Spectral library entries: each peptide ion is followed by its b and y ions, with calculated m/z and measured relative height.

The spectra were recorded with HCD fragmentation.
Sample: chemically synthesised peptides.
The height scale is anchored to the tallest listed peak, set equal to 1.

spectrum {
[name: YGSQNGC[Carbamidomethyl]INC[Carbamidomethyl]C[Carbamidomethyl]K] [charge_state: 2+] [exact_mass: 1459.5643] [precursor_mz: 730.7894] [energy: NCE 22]
 Peak m/z INTENSITY annotation
  581.217      1.00        y4
  620.747      0.94     y10^2
 1025.396      0.87        y8
  911.353      0.80        y7
  694.301      0.49        y5
  467.174      0.43        y3
  854.332      0.39        y6
  577.231      0.35      y9^2
  649.258      0.31     y11^2
  307.143      0.31        y2
  436.183      0.30        b4
  221.092      0.24        b2
  550.226      0.23        b5
  880.362      0.20        b8
 1297.508      0.19       y11
  147.113      0.18        y1
  607.247      0.13        b6
 1154.435      0.13       b10
 1153.455      0.13        y9
  308.124      0.11        b3
  994.405      0.11        b9
 1314.466      0.10       b11
  767.278      0.09        b7
 1240.487      0.08       y10
}

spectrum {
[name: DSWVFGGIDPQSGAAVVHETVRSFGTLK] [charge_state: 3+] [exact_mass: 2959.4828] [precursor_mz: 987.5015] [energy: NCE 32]
 Peak m/z INTENSITY annotation
  992.534      1.00     y19^2
  389.146      0.42        b3
 1237.145      0.25     y24^2
 1163.611      0.19     y23^2
  488.214      0.18        b4
 1050.048      0.17     y20^2
 1274.685      0.15       y11
 1373.754      0.10       y12
 1135.100      0.08     y22^2
  879.979      0.07     y17^2
 1137.626      0.07       y10
 1008.584      0.06        y9
 1286.680      0.06     y25^2
 1106.590      0.05     y21^2
  147.113      0.04        y1
  808.468      0.04        y7
 1472.822      0.04       y13
 1758.950      0.04       y17
  772.433      0.03     y14^2
  418.266      0.03        y4
  687.380      0.02     y12^2
  907.536      0.02        y8
}

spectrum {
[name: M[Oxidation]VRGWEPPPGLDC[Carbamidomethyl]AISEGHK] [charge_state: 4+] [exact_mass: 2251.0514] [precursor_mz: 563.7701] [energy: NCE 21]
 Peak m/z INTENSITY annotation
  493.242      1.00     y14^3
  642.306      0.43     y12^2
  739.359      0.40     y14^2
  775.356      0.39        b6
  690.832      0.33     y13^2
  436.708      0.30      b7^2
  388.181      0.29      b6^2
  646.313      0.08        b5
  460.891      0.07     y13^3
  485.234      0.07      b8^2
  557.268      0.05        y5
  323.660      0.04      b5^2
  593.780      0.02     y11^2
  670.352      0.02        y6
  872.408      0.02        b7
  536.256      0.02     y15^3
  451.213      0.01      y8^2
  335.680      0.01      y6^2
  669.323      0.01     y18^3
  147.113      0.01        y1
  702.346      0.01     y19^3
  803.880      0.01     y15^2
  508.727      0.01      y9^2
  901.420      0.01        y8
  428.540      0.01     y12^3
  247.111      0.01        b2
  403.212      0.01        b3
  341.193      0.01        y3
  562.271      0.01     b10^2
  279.138      0.01      y5^2
  371.198      0.01      y7^2
  565.269      0.01     y10^2
  460.234      0.01        b4
}